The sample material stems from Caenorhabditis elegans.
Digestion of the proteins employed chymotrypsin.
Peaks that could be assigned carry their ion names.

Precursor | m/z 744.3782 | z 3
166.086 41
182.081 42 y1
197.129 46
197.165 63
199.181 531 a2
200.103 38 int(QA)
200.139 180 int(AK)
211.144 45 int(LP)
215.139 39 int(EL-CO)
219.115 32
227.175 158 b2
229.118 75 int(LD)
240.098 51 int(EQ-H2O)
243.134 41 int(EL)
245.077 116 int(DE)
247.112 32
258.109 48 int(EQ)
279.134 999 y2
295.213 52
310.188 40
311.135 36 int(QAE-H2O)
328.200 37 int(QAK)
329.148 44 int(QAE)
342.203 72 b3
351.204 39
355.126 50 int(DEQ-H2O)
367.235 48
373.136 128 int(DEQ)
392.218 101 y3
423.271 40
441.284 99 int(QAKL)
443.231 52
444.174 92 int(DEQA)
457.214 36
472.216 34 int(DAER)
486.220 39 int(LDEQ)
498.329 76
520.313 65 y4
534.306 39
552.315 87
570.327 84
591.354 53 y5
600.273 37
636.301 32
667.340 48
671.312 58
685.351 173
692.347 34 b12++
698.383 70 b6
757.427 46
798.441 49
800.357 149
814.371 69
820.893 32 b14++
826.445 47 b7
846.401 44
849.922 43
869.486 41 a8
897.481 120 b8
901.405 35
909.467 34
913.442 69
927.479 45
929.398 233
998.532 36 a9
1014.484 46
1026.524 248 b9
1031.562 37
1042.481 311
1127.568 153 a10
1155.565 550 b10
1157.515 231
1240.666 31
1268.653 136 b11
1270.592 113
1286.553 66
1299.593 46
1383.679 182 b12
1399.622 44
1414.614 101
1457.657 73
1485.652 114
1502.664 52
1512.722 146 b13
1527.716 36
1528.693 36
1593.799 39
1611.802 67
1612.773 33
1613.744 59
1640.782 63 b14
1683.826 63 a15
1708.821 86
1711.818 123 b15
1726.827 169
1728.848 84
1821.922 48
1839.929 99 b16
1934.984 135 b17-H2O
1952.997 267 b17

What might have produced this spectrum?
ILDAERQAEELDEQAKLPY, probability 99%

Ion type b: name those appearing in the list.
b2, b3, b6, b7, b8, b9, b10, b11, b12, b13, b14, b15, b16 and b17.

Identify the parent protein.
Fatty acid amide hydrolase 1 (faah-1, Q17449), residues 107 to 125.

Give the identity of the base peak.
The peak at m/z 279.134 belongs to y2, i.e. the last 2 residues (PY), charge 1+.

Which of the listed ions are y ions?
y1, y2, y3, y4 and y5.